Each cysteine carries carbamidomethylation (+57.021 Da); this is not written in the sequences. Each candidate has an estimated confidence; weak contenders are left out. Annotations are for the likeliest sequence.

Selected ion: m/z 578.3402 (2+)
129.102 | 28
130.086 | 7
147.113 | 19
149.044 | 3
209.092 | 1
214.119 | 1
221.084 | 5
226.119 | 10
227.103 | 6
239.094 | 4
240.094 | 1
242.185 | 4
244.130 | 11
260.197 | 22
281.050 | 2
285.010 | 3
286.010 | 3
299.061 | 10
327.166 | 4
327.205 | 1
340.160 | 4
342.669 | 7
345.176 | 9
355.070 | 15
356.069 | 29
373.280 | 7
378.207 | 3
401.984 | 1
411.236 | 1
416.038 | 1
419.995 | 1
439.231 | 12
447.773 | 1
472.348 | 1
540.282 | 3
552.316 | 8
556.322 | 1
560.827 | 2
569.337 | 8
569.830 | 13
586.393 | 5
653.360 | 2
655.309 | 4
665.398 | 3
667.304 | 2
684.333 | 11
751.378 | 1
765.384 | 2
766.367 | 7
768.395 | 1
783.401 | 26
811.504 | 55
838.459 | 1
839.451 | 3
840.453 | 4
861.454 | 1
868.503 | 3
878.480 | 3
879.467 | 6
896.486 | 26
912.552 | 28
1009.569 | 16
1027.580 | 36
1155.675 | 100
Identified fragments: y1+ 147.113; y2+ 260.197; y3+ 373.280; y4+ 472.348; y5+ 586.393; y7+ 811.504; y8+ 912.552; y9+ 1027.580; b2+ 244.130; b3+ 345.176; b6+ 684.333; b6++ 342.669; b7+ 783.401; b8+ 896.486; b9+ 1009.569; y1-H2O+ 129.102; y1-NH3+ 130.086; y2-H2O+ 242.185; y8-H2O++ 447.773; b2-H2O+ 226.119; b2-NH3+ 227.103; b3-H2O+ 327.166; b6-NH3+ 667.304; b7-H2O+ 765.384; b7-NH3+ 766.367; b8-H2O+ 878.480; parent-H2O++ 569.337; parent-NH3++ 569.830; parent+ 1155.675; int NV 214.119; int NVI 327.205; int PQN 340.160; int PQNV 439.231; int PQNVI 552.316; int PQNVIL 665.398
First choice: KDTPQNVILK
Confidence in the match: 99%
Alternative assignments: none
Calculated mass: 1154.6659 Da
Precursor error: -0.1 ppm
Share of listed intensity explained: 81%
Bond coverage: 8 of 9
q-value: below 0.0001
From protein: Leucine-rich PPR motif-containing protein, mitochondrial (LOC113497831, A0A7E5VYJ3)
Protein positions: 465-474
Residues whose order the peaks leave open: P4-Q5

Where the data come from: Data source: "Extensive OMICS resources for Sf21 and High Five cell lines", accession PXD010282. Species listed for the study: Spodoptera frugiperda and Trichoplusia ni. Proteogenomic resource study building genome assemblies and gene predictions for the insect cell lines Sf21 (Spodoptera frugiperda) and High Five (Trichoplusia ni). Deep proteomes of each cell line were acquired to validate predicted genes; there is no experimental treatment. Recorded for this sample: strain: High Five; material: cells; extract: tryptic peptides, high pH reversed-phase prefractionated; method: MaxQuant Andromeda peak list, HCD FTMS. Proteolytic enzyme: trypsin. Note that fragments of known charge are reported as if singly charged.